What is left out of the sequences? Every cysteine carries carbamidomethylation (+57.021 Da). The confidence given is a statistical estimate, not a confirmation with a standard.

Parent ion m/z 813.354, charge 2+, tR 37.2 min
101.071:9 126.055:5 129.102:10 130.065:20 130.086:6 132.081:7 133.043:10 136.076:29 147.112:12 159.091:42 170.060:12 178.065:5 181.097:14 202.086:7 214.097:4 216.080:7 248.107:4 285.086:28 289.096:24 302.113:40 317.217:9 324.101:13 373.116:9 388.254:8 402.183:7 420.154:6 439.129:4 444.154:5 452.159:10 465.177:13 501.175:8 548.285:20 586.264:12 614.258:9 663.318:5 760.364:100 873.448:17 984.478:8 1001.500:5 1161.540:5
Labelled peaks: 101.071 (imm(Q)), 129.102 (y1-H2O), 130.086 (y1-NH3), 133.043 (imm(C(cam))), 136.076 (imm(Y)), 147.112 (y1), 159.091 (imm(W)), 289.096 (int(CQ)), 302.113 (b2), 317.217 (y3), 324.101 (int(YC)), 373.116 (int(PDC)), 388.254 (y4), 402.183 (int(CQI)), 439.129 (int(DYC)), 444.154 (int(PDCA)), 452.159 (int(YCQ)), 465.177 (b3), 501.175 (int(PDCAG)), 548.285 (y5), 614.258 (int(PDCAGL)), 663.318 (y6), 760.364 (y7), 873.448 (y8), 984.478 (y9-NH3), 1001.500 (y9), 1161.540 (y10)
First choice: WDYCQIPDCAGLK
How sure: 99%
Modifications: only the fixed ones; Molecular formula: C71H104N18O22S2; Explained intensity: 77%; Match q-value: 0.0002; Measured neutral mass: 1624.693 Da; Order not shown by the fragments: W1-D2, G11-L12

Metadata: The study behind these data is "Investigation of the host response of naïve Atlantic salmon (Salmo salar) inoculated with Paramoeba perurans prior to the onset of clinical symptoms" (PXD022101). Sample organism: Salmo salar. Recorded for this sample: material: blood serum. The proteins underwent trypsin digestion. The instrument was Q Exactive, and the fragmentation method was HCD.